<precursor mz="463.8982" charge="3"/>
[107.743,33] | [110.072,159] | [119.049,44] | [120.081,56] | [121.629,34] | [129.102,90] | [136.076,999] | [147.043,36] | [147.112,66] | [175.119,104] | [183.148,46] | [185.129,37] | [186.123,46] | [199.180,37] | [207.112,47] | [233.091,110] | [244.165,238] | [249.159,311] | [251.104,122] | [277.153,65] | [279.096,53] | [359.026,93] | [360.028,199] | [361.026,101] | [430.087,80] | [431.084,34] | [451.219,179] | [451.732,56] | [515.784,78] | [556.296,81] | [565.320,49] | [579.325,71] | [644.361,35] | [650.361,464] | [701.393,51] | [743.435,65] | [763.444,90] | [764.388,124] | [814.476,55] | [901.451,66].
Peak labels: {"147.112": "y1", "244.165": "y2", "764.388": "y8", "901.451": "y9", "556.296": "y11(2+)", "279.096": "b2", "129.102": "y1-H2O", "251.104": "a2", "110.072": "imm H", "120.081": "imm F", "136.076": "imm Y"}
Shortlist:
1. YDPLHGGFSTAPK | 0.99
Mods: none
Elemental formula: C64H92N16O19
Calculated monoisotopic mass: 1388.6725 Da
Precursor mass error: +0.2 ppm
Share of listed intensity explained: 44%
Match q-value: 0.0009
Protein match: Spermatogenesis-associated protein 20-like TRX domain-containing protein (ASPBRDRAFT_194611, A0A1L9UPU2)
Residues: 223-235
Precursor neutral mass: 1388.673 Da
Order not fixed by the main ion series: Y1-D2, P3-L4, G6-A11

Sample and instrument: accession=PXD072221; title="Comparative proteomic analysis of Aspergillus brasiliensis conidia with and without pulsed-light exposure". Sample origin: Aspergillus brasiliensis CBS 101740. Conditions of this sample: strain: CBS 101740; material: conidia; treatment: untreated control; dose: 0 J/cm2. The protein sample was treated with trypsin for digestion. Instrument = Q Exactive HF.